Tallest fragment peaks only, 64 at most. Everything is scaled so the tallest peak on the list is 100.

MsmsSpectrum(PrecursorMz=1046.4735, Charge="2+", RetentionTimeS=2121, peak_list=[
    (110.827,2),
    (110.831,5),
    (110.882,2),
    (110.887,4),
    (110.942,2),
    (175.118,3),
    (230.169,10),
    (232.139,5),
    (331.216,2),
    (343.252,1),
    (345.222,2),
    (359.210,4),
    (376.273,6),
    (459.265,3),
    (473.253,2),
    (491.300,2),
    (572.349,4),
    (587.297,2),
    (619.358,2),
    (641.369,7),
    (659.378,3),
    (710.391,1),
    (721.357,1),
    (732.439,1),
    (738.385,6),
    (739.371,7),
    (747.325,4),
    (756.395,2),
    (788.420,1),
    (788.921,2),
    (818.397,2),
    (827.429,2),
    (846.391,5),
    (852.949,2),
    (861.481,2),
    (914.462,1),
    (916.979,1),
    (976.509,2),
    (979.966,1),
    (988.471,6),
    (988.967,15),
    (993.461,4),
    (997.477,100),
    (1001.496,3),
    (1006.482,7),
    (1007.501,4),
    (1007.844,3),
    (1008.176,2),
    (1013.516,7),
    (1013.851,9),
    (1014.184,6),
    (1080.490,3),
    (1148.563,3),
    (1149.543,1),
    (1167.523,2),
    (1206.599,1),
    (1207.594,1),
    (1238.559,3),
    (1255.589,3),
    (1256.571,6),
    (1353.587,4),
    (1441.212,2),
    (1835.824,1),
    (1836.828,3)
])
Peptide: [+229.1629]-ENNC[+57.0215]VFSSAN[+0.9840]S[+79.9663]INIGR
Est. probability: 0.90
Alternative assignments: none
Mods: a TMT 6/10/11-plex tag on the N-terminus, carbamidomethylation on C4, deamidation on N10 and phosphorylation on S11 | Molecular formula: C80[13C]4H136N24[15N]O33PS | Calculated mass: 2090.9295 Da | Mass error: +1.4 ppm | Matched intensity: 57% | Source protein: Threonine synthase (thrC, Q97KC0) | Residues: 219-234 | Organism: Clostridium acetobutylicum | Observed mass: 2090.932 Da | Stretches of unproven order: none
Marked peaks: 175.118 (y1), 232.139 (y2), 345.222 (y3), 459.265 (y4), 572.349 (y5), 359.210 (b1), 473.253 (b2), 587.297 (b3), 747.325 (b4), 846.391 (b5), 993.461 (b6), 1080.490 (b7), 1167.523 (b8), 1238.559 (b9), 1353.587 (b10), 641.369 (y6-H3PO4), 756.395 (y7-H3PO4), 827.429 (y8-H3PO4), 914.462 (y9-H3PO4), 1001.496 (y10-H3PO4), 1148.563 (y11-H3PO4), 331.216 (a1), 818.397 (a5), 997.477 (p-H3PO4²⁺), 230.169 (cleaved tag)

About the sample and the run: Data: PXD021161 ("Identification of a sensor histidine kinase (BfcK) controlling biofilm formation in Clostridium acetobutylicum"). Derived from Clostridium acetobutylicum. The sample: medium: P2 fermentation medium. Proteins were subjected to digestion with trypsin. Spectra were acquired by HCD fragmentation; the instrument was Q Exactive.